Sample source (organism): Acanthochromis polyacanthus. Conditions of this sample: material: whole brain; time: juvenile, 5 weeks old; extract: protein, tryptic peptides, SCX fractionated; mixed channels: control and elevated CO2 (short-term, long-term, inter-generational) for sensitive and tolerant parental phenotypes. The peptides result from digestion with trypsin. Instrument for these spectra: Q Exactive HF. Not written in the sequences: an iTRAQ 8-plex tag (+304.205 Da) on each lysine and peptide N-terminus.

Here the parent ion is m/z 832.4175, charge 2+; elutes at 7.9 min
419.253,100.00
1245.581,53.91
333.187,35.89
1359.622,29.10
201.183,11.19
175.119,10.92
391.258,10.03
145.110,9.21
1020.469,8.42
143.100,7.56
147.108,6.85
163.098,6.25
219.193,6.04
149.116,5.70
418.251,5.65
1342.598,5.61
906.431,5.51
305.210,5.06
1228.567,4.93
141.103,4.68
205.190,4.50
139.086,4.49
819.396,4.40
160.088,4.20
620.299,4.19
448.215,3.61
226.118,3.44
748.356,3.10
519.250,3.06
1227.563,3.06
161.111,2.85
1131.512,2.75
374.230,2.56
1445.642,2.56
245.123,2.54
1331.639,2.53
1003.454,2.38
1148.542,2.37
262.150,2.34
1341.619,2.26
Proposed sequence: NPQNSAQTADASR
Confidence: almost certain
Molecular formula: C59[13C]7H110N23[15N]O26
Calculated mass: 1662.8228 Da
Share of listed intensity explained: 66%
Bond coverage: 11 of 12
Protein: U2 small nuclear RNA auxiliary factor 1 (U2AF1, A0A3Q1GDJ1)
Protein positions: 54-66
Peak labels: 419.253 [b1], 1245.581 [y12], 333.187 [y3], 175.119 [y1], 391.258 [a1], 1020.469 [y10], 906.431 [y9], 305.210 [whole tag], 819.396 [y8], 620.299 [y6], 448.215 [y4], 226.118 [internal PQ], 748.356 [y7], 519.250 [y5], 1227.563 [y12-H2O], 245.123 [y2-NH3], 1331.639 [b10], 262.150 [y2]